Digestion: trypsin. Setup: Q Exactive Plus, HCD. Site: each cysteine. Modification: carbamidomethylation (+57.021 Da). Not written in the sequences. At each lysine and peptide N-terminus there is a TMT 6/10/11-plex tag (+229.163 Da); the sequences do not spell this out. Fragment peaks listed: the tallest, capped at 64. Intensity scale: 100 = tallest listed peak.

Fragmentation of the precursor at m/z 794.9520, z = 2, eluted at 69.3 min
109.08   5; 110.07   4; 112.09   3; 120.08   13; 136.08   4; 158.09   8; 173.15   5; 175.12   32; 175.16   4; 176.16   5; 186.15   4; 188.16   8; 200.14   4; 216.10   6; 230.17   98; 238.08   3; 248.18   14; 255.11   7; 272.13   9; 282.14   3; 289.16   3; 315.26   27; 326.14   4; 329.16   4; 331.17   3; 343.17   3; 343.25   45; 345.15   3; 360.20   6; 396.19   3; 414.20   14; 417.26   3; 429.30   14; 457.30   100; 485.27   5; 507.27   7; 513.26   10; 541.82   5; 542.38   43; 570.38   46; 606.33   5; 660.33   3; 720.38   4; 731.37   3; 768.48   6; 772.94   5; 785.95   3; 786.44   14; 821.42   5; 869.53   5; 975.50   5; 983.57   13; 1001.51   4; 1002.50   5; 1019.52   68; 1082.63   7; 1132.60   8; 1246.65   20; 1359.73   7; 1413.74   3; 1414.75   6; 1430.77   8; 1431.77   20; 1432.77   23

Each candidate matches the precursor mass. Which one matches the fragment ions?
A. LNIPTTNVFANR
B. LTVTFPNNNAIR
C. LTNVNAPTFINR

A, LNIPTTNVFANR. Totals of matched b and y ions: 17 for A, 3 for B and 4 for C.

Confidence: 99%
Matched peaks:
ion	m/z
Imm-R-NH3	112.09
Imm-F	120.08
y1-NH3	158.09
y1	175.12
int TN	216.10
whole tag	230.17
y2-NH3	272.13
y2	289.16
a1	315.26
y3-NH3	343.17
b1	343.25
y3	360.20
int PTTN	414.20
a2	429.30
b2	457.30
y4	507.27
int PTTNV	513.26
a3	542.38
b3	570.38
y5	606.33
int PTTNVF	660.33
y6	720.38
b5	768.48
p-H2O 2+	785.95
p-NH3 2+	786.44
y7	821.42
b6	869.53
b7	983.57
y9-H2O	1001.51
y9-NH3	1002.50
y9	1019.52
b8	1082.63
y10	1132.60
y11	1246.65